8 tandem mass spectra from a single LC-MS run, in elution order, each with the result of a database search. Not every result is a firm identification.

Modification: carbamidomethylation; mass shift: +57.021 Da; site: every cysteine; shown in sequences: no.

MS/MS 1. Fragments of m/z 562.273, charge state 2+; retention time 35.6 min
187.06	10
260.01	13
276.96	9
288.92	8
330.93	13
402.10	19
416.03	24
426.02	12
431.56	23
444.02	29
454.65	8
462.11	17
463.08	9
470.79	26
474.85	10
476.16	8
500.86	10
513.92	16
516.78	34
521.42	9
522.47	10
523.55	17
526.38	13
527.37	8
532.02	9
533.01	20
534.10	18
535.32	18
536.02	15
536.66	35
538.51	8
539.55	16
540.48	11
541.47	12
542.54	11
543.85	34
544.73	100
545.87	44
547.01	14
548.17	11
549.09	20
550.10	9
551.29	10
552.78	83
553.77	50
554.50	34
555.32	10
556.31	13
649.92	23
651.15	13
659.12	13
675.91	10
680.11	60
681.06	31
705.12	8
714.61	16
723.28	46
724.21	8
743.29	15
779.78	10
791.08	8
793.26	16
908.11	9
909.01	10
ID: SGDAIFASAER, uncertain, 60%
Peaks accounted for:
ion	m/z
b3	260.01
b4	330.93
b5-H2O	426.02
b5	444.02
y4	462.11
y5	533.01
prec-H2O++	552.78
y6	680.11
y6 iso1	681.06
y7	793.26

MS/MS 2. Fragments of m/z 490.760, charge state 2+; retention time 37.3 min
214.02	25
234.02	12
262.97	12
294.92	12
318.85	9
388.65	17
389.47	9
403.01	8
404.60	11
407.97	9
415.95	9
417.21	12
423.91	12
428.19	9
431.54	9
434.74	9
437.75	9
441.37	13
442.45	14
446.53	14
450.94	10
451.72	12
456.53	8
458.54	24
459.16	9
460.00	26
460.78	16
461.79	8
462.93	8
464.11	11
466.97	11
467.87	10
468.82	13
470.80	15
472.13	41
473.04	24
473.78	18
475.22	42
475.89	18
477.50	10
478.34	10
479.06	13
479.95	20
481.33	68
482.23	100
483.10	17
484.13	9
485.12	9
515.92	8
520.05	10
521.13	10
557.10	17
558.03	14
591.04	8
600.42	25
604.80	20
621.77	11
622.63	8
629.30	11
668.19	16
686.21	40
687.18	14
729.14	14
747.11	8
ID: FM(+15.99)EPLISK, uncertain, 50%
Peaks accounted for:
ion	m/z
y2	234.02
b2	294.92
b3	423.91
y4	460.00
prec-H2O++	481.33
y5	557.10
y6	686.21
y6 iso1	687.18
b6-H2O	729.14
b6	747.11

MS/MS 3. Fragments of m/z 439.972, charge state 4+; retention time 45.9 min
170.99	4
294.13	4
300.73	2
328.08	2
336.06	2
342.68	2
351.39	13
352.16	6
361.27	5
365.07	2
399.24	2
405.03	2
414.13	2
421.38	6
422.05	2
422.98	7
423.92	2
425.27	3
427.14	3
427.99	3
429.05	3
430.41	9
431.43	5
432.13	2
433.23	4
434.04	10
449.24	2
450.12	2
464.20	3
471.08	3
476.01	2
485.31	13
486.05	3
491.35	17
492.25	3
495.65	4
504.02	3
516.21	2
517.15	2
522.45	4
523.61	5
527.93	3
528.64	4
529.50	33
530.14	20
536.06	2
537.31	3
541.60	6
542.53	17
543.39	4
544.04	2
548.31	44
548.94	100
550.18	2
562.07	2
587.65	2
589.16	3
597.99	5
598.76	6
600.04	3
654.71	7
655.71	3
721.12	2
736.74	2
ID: LGDYLIHQDDHVFGK, probable, 95%
Peaks accounted for:
ion	m/z
b2	170.99
y3	351.39
y12-H2O+++	485.31
y12+++	491.35
y13+++	529.50
y14+++	548.94

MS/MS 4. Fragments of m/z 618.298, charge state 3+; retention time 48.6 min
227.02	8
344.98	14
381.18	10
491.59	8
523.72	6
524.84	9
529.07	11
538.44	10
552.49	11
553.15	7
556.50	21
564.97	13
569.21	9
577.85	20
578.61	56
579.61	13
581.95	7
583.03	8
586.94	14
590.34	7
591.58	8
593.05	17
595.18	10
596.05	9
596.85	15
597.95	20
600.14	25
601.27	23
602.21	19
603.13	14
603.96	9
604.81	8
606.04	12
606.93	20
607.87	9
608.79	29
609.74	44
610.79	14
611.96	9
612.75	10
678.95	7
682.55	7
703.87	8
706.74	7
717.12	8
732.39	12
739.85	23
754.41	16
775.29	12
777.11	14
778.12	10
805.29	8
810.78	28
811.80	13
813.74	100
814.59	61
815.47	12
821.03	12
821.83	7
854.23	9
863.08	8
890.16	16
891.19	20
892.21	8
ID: unassigned

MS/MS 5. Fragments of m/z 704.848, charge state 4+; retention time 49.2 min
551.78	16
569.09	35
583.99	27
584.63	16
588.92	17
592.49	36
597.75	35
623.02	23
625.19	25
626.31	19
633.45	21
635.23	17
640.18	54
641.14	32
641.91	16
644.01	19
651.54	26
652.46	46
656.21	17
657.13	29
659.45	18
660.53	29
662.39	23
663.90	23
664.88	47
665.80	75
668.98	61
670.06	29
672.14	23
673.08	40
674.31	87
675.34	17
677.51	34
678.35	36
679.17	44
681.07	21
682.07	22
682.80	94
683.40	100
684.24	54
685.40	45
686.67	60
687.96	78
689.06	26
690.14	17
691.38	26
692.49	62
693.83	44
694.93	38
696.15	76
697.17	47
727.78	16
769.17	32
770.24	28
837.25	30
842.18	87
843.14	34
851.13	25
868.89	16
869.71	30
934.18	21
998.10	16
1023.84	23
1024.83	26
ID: unidentified

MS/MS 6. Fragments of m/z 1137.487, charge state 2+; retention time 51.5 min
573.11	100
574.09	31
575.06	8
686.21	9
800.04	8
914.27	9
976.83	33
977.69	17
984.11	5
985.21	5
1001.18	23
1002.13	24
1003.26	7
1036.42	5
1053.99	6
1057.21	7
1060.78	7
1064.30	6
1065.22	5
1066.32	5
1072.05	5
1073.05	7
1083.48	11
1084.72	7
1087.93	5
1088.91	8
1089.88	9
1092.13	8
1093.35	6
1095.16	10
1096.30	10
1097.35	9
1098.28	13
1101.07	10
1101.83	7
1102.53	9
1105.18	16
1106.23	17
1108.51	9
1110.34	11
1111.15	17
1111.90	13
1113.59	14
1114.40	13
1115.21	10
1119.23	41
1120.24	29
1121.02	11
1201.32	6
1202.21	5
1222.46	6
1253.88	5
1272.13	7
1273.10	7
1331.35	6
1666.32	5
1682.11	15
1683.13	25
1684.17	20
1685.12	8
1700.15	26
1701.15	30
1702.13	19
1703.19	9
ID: no peptide assigned

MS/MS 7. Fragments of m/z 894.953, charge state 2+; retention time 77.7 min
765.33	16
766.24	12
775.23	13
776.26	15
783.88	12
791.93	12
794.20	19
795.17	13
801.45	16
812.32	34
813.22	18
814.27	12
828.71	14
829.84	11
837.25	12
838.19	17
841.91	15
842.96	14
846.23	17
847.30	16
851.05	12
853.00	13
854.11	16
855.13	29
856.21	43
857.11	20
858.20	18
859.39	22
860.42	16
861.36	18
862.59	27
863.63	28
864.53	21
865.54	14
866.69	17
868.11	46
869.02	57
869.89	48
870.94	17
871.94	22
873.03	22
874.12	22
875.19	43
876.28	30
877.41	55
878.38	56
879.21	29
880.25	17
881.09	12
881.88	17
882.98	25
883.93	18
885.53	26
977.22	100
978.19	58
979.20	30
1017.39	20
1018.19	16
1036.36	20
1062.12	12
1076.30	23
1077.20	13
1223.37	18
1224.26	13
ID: FPSSFFVPDYISQVR, uncertain, 45%
Peaks accounted for:
ion	m/z
y6	765.33
b7-H2O	794.20
b7	812.32
b7 iso1	813.22
y8	977.22
y8 iso1	978.19
y9	1076.30
y9 iso1	1077.20
y10	1223.37
y10 iso1	1224.26

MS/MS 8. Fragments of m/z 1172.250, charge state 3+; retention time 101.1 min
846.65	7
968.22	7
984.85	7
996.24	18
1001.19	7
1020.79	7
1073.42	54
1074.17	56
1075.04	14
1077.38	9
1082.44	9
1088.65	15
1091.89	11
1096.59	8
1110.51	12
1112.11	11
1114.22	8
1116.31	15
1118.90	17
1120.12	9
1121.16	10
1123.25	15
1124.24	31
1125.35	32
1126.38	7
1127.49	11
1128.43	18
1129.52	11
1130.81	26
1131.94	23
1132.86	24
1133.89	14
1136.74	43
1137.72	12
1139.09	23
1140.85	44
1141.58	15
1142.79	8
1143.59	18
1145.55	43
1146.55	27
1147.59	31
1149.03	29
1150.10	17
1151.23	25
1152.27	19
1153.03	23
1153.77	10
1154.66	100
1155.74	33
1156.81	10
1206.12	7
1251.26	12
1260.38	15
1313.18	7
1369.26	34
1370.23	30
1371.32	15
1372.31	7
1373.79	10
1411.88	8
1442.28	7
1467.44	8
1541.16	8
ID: unknown

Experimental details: Digest: trypsin. Fragmentation technique: CID. Low-resolution MS/MS; allow 0.5 m/z on fragment masses.